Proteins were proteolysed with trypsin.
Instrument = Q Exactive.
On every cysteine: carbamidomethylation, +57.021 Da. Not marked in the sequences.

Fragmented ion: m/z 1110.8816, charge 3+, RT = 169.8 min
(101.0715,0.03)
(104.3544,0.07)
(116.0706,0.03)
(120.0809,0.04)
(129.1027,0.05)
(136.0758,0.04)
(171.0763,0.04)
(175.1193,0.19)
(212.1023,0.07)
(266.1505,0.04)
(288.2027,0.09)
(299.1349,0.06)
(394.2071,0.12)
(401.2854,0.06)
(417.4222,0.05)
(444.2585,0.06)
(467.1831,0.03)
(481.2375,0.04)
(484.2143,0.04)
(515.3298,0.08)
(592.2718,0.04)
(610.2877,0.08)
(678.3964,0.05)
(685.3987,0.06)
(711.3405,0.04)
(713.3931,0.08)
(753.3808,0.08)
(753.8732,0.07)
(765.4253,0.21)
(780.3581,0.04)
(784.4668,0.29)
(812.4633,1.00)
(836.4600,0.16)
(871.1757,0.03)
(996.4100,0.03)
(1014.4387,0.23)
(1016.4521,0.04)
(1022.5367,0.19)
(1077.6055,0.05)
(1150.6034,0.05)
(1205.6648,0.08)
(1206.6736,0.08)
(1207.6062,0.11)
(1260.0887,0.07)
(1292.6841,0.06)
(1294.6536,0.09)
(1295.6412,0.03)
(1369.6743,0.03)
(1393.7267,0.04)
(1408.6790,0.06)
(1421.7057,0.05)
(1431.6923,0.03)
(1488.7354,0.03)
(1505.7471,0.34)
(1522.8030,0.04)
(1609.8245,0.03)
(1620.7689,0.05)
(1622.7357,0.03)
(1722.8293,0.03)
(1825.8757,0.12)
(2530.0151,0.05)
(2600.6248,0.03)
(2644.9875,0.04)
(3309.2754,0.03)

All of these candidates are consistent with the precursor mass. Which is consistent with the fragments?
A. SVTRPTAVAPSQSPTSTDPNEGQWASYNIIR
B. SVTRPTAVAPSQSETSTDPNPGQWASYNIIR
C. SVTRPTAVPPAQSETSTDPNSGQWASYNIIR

Final answer: C, SVTRPTAVPPAQSETSTDPNSGQWASYNIIR. b and y ions matched: 15 for A, 15 for B and 25 for C.

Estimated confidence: 99%
Peak annotations: 812.4633 is b8, 1505.7471 is y13, 784.4668 is a8, 765.4253 is y6, 1022.5367 is y8, 175.1193 is y1, 836.4600 is y7, 1825.8757 is b18, 394.2071 is internal PPAQ, 1207.6062 is y10, 1294.6536 is y11, 288.2027 is y2, 753.3808 is y13++, 515.3298 is y4, 1206.6736 is b12 iso1, 713.3931 is b7, 1205.6648 is b12, 1260.0887 is y23++, 212.1023 is internal PN, 299.1349 is internal PNS, 401.2854 is y3, 685.3987 is a7, 444.2585 is b4, 1292.6841 is b13, 1408.6790 is y12, 678.3964 is y5, 1077.6055 is b11, 1620.7689 is y14, 1150.6034 is y9, 484.2143 is internal PNSGQ, 266.1505 is internal PPA, 136.0758 is Imm-Y, 1522.8030 is b15, 481.2375 is internal PPAQS, 101.0715 is Imm-Q, 1488.7354 is y13-NH3, 1609.8245 is b16